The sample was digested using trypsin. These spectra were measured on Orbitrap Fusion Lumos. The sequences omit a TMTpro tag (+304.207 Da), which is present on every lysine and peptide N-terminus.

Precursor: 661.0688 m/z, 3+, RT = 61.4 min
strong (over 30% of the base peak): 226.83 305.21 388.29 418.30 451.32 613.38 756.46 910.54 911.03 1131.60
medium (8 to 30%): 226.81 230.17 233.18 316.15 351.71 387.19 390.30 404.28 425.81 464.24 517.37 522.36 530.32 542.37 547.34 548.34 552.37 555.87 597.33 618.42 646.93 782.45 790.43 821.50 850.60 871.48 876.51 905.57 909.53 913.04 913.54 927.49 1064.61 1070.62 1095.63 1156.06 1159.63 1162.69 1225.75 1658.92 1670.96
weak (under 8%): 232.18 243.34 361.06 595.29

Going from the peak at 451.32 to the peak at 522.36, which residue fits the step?
The gap comes to 71.04. The residue that fits is alanine (A), residue mass 71.04.

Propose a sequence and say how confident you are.
IKPYDSFAK - high

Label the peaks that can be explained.
intact tag (305.21), a1 (390.30), b1 (418.30), b2^2+ (425.81), y1 (451.32), y2 (522.36), b4-NH3^2+ (547.34), b4^2+ (555.87), b5^2+ (613.38), y4 (756.46), y8^2+ (782.45), b2 (850.60), y5 (871.48), y7 (1131.60), b5 (1225.75)

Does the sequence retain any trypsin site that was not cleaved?
None present.

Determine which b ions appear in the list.
b1, b2, b4 and b5.